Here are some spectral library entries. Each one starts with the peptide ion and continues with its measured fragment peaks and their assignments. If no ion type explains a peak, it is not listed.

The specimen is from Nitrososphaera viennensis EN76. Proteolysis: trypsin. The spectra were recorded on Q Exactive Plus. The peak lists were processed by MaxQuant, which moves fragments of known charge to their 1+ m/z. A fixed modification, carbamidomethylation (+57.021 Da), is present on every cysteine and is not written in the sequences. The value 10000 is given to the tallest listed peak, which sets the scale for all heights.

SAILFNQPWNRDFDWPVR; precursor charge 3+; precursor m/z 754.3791
159.077: I = 1350 <b2>
175.119: I = 1307 <y1>
199.180: I = 495 <internal IL-CO>
227.175: I = 198 <internal IL>
272.160: I = 4414 <b3>
357.251: I = 335 <a4>
371.237: I = 321 <y3>
385.245: I = 399 <b4>
557.320: I = 10000 <y4>
744.362: I = 1384 <y11^2>
819.420: I = 375 <y6>
865.421: I = 916 <y13^2>
1876.889: I = 5518 <y14>
1989.972: I = 6353 <y15>
Probability: 99%

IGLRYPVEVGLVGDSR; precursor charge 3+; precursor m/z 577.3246
129.102: I = 775 <internal VG-CO>
136.076: I = 372 <imm. Y>
143.118: I = 1334 <a2>
157.097: I = 226 <internal VG>
158.092: I = 226 <y1-NH3>
169.134: I = 188 <internal PV-CO>
171.113: I = 709 <b2>
175.119: I = 747 <y1>
185.165: I = 491 <internal LV-CO>
197.129: I = 164 <internal PV>
213.159: I = 229 <internal LV>
245.125: I = 153 <y2-NH3>
262.151: I = 10000 <y2>
270.180: I = 365 <internal VGL>
377.176: I = 314 <y3>
434.199: I = 5508 <y4>
440.299: I = 286 <b4>
464.766: I = 191 <b8^2>
533.267: I = 6270 <y5>
542.812: I = 150 <b10^2>
603.361: I = 908 <b5>
646.351: I = 1587 <y6>
703.374: I = 7500 <y7>
771.485: I = 1765 <a7>
780.426: I = 152 <y14^2>
799.483: I = 1383 <b7>
802.443: I = 1364 <y8>
808.944: I = 255 <y15^2>
928.524: I = 7734 <b8>
931.484: I = 1208 <y9>
1027.593: I = 442 <b9>
1056.618: I = 158 <a10>
1084.613: I = 4397 <b10>
1169.700: I = 343 <a11>
1197.701: I = 694 <b11>
Probability: 99%

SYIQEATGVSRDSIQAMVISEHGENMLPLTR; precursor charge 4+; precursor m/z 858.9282
242.150: I = 3186 <internal IQ>
251.103: I = 10000 <b2>
258.109: I = 1025 <internal QE>
329.143: I = 390 <internal QEA>
364.186: I = 2161 <b3>
371.193: I = 720 <internal IQE>
486.302: I = 5723 <y4>
492.244: I = 239 <b4>
621.284: I = 298 <b5>
798.404: I = 385 <y14^2>
844.467: I = 315 <y7>
863.928: I = 694 <y15^2>
880.769: I = 322 <y24^3>
938.150: I = 269 <y26^3>
954.962: I = 334 <y17-NH3^2>
973.516: I = 469 <y8>
1023.851: I = 560 <y28^3>
1030.529: I = 4385 <y9>
1167.590: I = 4343 <y10>
1383.665: I = 4182 <y12>
1496.746: I = 558 <y13>
2741.354: I = 1710 <y25>
2812.404: I = 3730 <y26>
2941.446: I = 6548 <y27>
3051.497: I = 831 <y28-H2O>
3069.508: I = 5532 <y28>
3182.599: I = 3416 <y29>
Probability: 99%